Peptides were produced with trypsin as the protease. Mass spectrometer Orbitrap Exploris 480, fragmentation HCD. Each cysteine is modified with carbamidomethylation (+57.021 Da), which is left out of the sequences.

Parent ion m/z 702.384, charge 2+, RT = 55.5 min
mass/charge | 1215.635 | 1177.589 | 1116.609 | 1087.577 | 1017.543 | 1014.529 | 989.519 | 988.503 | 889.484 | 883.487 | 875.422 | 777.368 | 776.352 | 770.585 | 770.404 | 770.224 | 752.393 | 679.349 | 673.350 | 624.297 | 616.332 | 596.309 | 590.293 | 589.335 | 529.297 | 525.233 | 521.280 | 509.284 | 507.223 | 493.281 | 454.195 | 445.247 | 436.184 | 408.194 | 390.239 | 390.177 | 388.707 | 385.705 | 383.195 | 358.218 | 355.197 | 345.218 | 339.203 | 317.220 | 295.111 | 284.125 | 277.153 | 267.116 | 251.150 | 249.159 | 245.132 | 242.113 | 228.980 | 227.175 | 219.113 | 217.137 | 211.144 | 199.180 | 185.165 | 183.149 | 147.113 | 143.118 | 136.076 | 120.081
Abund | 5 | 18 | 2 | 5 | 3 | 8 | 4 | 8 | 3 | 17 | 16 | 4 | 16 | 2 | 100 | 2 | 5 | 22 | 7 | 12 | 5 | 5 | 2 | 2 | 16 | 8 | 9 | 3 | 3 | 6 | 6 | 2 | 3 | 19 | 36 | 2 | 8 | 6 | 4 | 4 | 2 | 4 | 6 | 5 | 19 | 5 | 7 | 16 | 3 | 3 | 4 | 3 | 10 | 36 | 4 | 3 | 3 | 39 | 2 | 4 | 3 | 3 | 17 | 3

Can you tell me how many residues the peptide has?
The peptide is 13 residues long.

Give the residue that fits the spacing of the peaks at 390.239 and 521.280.
It works out to 131.041, which fits methionine (M) (residue mass 131.040).

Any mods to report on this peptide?
No.

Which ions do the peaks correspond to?
mz,ion
136.08,Imm-Y
147.11,y1
183.15,internal LP-CO
199.18,a2
211.14,internal LP
217.14,internal ML-CO
227.18,b2
242.11,internal PGS
245.13,internal ML
249.16,internal IY-CO
267.12,internal YM-CO
277.15,internal IY
284.13,internal PDA
295.11,internal YM
317.22,y3
355.20,internal LPGS
383.20,internal PDAV
385.71,y8(2+)
390.24,b3
408.19,internal IYM
454.20,internal PGSPD
493.28,a4
521.28,b4
525.23,internal PGSPDA
529.30,y5
616.33,y6
673.35,y7
752.39,y8-H2O
770.40,y8
883.49,y9
1014.53,y10
1177.59,y11

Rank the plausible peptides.
IIYMLPGSPDAVK (confidence 0.99)
Likely also present: IHAATANPLQVVVAETEQGR/3 at m/z 702.04, with b2 251.15, y5 590.29, b7 679.35, b9 889.48, y9 988.50, b10 1017.54, y10 1087.58, b11 1116.61, y11 1215.64